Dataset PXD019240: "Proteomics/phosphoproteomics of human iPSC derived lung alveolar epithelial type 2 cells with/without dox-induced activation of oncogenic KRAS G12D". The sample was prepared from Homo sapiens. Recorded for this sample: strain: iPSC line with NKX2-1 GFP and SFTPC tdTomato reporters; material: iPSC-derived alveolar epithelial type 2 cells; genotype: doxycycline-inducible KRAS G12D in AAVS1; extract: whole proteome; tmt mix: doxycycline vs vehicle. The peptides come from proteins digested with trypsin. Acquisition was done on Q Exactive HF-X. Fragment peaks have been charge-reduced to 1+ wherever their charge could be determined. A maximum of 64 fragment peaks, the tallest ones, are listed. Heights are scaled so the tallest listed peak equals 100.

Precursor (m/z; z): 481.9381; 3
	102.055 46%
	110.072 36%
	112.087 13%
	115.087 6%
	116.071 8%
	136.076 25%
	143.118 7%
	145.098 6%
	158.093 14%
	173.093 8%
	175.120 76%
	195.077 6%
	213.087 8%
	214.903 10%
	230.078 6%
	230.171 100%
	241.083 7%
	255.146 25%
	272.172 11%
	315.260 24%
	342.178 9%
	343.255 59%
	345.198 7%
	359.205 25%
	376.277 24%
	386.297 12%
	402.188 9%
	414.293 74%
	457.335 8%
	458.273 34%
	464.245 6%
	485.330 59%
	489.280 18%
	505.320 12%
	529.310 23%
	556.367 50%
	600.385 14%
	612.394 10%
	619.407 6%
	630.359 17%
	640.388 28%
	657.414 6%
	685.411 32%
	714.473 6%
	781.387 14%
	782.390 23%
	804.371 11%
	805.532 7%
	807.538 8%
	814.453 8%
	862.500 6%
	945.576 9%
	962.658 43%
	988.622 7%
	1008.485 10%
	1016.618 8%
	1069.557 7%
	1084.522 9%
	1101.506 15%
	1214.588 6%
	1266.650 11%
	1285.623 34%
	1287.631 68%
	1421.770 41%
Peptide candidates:
1) [TMT6plex]-LAAAEETAVSPR: 99%
Modifications: a TMT 6/10/11-plex tag on the N-terminus | Precursor mass error: -0.5 ppm | Matched intensity: 56% | Cleavages seen: 11 of 11 | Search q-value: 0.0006 | Neutral mass: 1442.792 Da | Order not fixed by the main ion series: none
Marked peaks:
intact tag	230.17
y1	175.12
b2	414.29
b3	485.33
b1	343.26
b4	556.37
immonium E	102.06
y4	458.27
b5	685.41
y3	359.21
y2-NH3	255.15
a1	315.26
y5	529.31
y6	630.36
y1-NH3	158.09
immonium R-NH3	112.09
a2	386.30
y2	272.17
y3-NH3	342.18
y11-NH3	1084.52
b6	814.45
int. TA	173.09
a3	457.34
int. TA-CO	145.10
a5	657.41